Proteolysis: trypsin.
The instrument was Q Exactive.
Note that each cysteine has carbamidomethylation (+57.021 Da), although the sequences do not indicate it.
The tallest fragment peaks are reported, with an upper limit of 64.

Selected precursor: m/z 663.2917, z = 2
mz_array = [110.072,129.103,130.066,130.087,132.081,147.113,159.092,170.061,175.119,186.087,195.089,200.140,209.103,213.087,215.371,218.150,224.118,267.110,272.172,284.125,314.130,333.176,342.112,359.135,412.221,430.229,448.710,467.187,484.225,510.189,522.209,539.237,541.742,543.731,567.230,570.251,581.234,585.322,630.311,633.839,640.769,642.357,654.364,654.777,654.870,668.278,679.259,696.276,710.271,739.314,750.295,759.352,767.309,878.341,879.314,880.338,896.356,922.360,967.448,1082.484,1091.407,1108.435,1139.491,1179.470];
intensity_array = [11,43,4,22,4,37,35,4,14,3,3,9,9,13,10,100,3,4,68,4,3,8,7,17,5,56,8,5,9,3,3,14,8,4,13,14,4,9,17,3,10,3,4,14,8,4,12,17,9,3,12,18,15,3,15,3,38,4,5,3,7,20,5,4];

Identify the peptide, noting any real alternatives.
  WGDAHEAEPDAK | almost certain

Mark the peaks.
110.072: imm. H | 129.103: y1-H2O | 130.087: y1-NH3 | 147.113: y1 | 159.092: imm. W | 200.140: y2-H2O | 209.103: int AH | 213.087: int PD | 218.150: y2 | 267.110: int HE | 284.125: int PDA | 333.176: y3 | 359.135: b3 | 412.221: y4-H2O | 430.229: y4 | 448.710: y8++ | 467.187: int HEAE | 484.225: y9++ | 539.237: a5 | 541.742: y10++ | 567.230: b5 | 570.251: y11++ | 581.234: b11-H2O++ | 630.311: y6 | 654.777: p-NH3++ | 668.278: a6 | 696.276: b6 | 739.314: a7 | 759.352: y7 | 767.309: b7 | 878.341: b8-H2O | 896.356: b8 | 967.448: y9 | 1082.484: y10 | 1108.435: b10 | 1139.491: y11 | 1179.470: b11

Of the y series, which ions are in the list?
y1, y2, y3, y4, y6, y7, y8, y9, y10 and y11.

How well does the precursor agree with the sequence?
Expected m/z 663.2915; deviation +0.3 ppm.